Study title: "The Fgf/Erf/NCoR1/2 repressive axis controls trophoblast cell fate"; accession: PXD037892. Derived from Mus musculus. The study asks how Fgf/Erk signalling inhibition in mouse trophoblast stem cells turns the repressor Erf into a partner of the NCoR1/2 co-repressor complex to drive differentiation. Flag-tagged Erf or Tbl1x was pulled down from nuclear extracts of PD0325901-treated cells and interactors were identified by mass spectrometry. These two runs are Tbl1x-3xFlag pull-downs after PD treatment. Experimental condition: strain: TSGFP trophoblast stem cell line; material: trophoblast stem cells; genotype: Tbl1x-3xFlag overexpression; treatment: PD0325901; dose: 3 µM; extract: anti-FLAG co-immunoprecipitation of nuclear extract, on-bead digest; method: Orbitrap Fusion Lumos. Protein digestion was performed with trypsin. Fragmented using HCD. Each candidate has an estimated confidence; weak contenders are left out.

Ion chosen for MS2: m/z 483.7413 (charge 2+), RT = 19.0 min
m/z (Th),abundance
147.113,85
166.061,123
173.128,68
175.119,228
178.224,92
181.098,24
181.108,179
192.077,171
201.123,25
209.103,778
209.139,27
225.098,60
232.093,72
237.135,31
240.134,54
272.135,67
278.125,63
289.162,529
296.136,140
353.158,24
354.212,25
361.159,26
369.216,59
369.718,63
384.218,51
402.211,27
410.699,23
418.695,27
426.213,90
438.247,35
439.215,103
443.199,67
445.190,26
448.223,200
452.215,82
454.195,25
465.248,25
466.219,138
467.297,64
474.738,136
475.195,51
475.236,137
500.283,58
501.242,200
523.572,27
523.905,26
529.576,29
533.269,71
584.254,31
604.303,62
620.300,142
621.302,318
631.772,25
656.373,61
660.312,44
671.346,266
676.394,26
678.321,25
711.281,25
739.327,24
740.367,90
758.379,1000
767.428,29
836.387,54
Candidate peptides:
1. AHSGLPDNR | 99%
Molecular formula: C39H63N15O14; Calculated mass: 965.4679 Da; Error: +0.2 ppm; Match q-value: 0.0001; Source protein: Protein virilizer homolog (Virma, A2AIV2); Residues: 49-57; Organism: Mus musculus; Order taken from the database: P6-D7
Assignments: 175.119 (y1), 181.108 (a2), 209.103 (b2), 225.098 (int(HS)), 272.135 (y2-NH3), 278.125 (b3-H2O), 289.162 (y2), 296.136 (b3), 353.158 (b4), 439.215 (y8-H2O²⁺), 448.223 (y8²⁺), 474.738 (precursor-H2O²⁺), 475.236 (precursor-H2O²⁺ M+1), 501.242 (y4), 660.312 (b7-H2O), 671.346 (y6), 678.321 (b7), 740.367 (y7-H2O), 758.379 (y7)